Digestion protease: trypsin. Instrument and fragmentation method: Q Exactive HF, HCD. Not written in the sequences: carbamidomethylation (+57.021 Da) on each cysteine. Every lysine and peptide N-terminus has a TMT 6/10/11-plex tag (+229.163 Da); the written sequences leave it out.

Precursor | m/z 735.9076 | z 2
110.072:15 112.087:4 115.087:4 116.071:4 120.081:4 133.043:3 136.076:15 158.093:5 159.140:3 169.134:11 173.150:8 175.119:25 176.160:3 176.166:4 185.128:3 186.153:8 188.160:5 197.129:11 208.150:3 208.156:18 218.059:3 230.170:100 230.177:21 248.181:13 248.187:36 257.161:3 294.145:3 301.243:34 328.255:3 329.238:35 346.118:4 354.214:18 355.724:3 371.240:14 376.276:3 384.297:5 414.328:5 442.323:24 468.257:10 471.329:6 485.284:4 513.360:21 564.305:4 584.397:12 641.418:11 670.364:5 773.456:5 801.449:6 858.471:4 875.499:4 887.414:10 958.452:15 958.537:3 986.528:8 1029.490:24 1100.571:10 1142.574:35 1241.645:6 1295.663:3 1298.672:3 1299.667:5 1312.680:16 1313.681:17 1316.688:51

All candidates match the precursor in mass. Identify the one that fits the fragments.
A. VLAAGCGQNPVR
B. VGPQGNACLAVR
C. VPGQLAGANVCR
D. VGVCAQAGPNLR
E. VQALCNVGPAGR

A
The number of matched b and y ions is 17 for A, 3 for B, 3 for C, 3 for D and 6 for E.

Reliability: high
Fragment matches:
y1 175.119
y3 371.240
y4 485.284
y6 670.364
y8 887.414
y9 958.452
y10 1029.490
y11 1142.574
b1 329.238
b2 442.323
b3 513.360
b4 584.397
b5 641.418
b6 801.449
b7 858.471
b8 986.528
b9 1100.571
y1-NH3 158.093
y2-NH3 257.161
y3-NH3 354.214
y4-NH3 468.257
a1 301.243
a2 414.328
a6 773.456
a8 958.537
internal PV-CO 169.134
internal LA 185.128
internal PV 197.129
internal GC 218.059
internal CGQ 346.118
imm(R-NH3) 112.087
imm(C(cam)) 133.043
tag ion 230.170